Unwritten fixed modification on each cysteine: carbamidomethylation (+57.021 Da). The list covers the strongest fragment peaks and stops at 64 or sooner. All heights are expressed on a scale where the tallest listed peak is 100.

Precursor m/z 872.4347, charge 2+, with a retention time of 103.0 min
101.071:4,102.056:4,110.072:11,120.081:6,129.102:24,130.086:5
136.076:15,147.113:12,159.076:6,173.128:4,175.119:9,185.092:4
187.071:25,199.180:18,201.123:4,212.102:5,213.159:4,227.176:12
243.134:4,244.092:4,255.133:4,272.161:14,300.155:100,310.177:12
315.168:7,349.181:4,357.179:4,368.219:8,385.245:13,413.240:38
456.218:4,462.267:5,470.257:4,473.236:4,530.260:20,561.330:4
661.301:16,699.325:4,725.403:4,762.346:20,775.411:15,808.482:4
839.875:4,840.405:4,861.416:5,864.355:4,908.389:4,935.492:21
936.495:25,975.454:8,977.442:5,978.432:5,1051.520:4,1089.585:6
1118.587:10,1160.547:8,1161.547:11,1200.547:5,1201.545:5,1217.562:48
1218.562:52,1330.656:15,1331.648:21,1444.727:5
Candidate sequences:
#1 GEILIGGQ[+0.9840]NVTMGYYK, long shot, 30%
#2 GEILIGGQN[+0.9840]VTMGYYK, long shot, 10%
The doubt is over which residue is modified.
Assigned peaks (top candidate): 102.056 (imm. E), 129.102 (y_1-H2O), 130.086 (y_1-NH3), 136.076 (imm. Y), 147.113 (y_1), 159.076 (a_2), 173.128 (internal-VT-CO), 187.071 (b_2), 199.180 (internal-IL-CO), 201.123 (internal-VT), 227.176 (internal-IL), 243.134 (internal-EI), 244.092 (internal-Q[+0.9840]N), 272.161 (a_3), 300.155 (b_3), 310.177 (y_2), 315.168 (internal-NVT), 357.179 (internal-IGGQ[+0.9840]), 385.245 (a_4), 413.240 (b_4), 456.218 (y_3-NH3), 473.236 (y_3), 530.260 (y_4), 661.301 (y_5), 762.346 (y_6), 861.416 (y_7), 975.454 (y_8), 1161.547 (y_10), 1200.547 (y_11-H2O), 1201.545 (y_11-H2O M+1), 1218.562 (y_11), 1331.648 (y_12), 1444.727 (y_13)

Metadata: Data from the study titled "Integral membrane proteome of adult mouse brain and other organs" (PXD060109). The biological source of the sample is Mus musculus. Recorded for this sample: genotype: wild type; material: skeletal muscle; extract: integral membrane fraction (carbonate-extracted); time: adult. Enzyme used for proteolysis: trypsin.